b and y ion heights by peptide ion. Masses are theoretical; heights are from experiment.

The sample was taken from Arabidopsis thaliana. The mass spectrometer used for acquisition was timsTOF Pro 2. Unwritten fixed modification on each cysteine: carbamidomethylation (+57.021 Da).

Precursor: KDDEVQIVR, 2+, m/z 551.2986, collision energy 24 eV
{973.495, 100} (y8)
{858.468, 22} (y7)
{828.410, 51} (b7)
{743.441, 19} (y6)
{614.398, 90} (y5)
{515.330, 32} (y4)
{387.271, 65} (y3)

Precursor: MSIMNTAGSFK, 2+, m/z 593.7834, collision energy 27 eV
{1055.519, 19} (y10)
{968.487, 24} (y9)
{855.403, 100} (y8)
{724.362, 94} (y7)
{610.320, 78} (y6)

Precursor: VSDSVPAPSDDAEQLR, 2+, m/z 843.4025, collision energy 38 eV
{1198.570, 51} (y11)
{1030.480, 82} (y9)
{846.395, 70} (y7)
{731.368, 9} (y6)
{616.341, 73} (y5)
{488.235, 100} (b5)
{389.167, 61} (b4)

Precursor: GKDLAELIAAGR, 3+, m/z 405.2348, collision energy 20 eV
{840.483, 28} (b8)
{727.398, 100} (b7)
{614.314, 28} (b6)
{600.383, 32} (y6)
{487.299, 51} (y5)
{485.272, 19} (b5)
{414.235, 25} (b4)
{374.215, 92} (y4)
{364.203, 43} (b7^2+)
{307.661, 67} (b6^2+)
{303.178, 24} (y3)
{300.695, 10} (y6^2+)
{244.153, 60} (y5^2+)

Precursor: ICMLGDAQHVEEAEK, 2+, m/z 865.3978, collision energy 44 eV
{1456.674, 14} (y13)
{1383.603, 39} (b12)
{1325.633, 31} (y12)
{1254.561, 37} (b11)
{1212.549, 100} (y11)
{1155.528, 24} (y10)
{1125.518, 43} (b10)
{1040.501, 48} (y9)
{969.464, 41} (y8)
{889.391, 5} (b8)
{841.405, 28} (y7)
{704.346, 27} (y6)
{690.295, 34} (b6)
{605.278, 65} (y5)
{575.268, 36} (b5)
{476.235, 10} (y4)
{405.162, 48} (b3)
{347.193, 48} (y3)
{274.122, 96} (b2)